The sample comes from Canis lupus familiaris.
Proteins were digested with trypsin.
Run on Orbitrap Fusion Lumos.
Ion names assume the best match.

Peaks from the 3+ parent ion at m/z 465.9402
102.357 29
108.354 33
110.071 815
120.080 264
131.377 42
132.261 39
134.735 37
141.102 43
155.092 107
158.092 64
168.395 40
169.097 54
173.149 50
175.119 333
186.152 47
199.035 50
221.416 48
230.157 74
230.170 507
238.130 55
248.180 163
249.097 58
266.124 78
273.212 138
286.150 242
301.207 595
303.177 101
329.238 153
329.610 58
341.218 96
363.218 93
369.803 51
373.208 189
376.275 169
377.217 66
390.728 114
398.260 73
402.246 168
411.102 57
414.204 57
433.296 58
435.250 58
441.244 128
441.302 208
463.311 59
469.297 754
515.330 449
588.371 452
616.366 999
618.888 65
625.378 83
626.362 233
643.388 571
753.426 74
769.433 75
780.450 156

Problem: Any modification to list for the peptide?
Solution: Yes, record a TMT 6/10/11-plex tag on the N-terminus.

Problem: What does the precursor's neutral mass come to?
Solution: The value is 1394.799 Da, the product of (m/z − 1.00728) and 3.

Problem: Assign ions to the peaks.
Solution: y_1 +R (175.119), y_2 +Q (303.177), y_3 +V (402.246), y_4 +L (515.330), y_5 +Q (643.388), y_6 +H (780.450), y_6++ (390.728), b_1 +[+229.1629]-A (301.207), b_2 +P (398.260), b_3 +A (469.297), b_4 +F (616.366), b_5 +H (753.426), b_5++ (377.217), b_6++ +Q (441.244), y_1-NH3 (158.092), y_2-NH3 (286.150), y_5-NH3 (626.362), a_1 (273.212), a_3 (441.302), a_4 (588.371), internal-PA-CO (141.102), internal-PA (169.097), internal-HQ-CO (238.130), internal-HQ (266.124), internal-QLV (341.218), H immonium (110.071), F immonium (120.080), tag ion (230.170)

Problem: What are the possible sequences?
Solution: [+229.1629]-APAFHQLVQR (confidence 99%)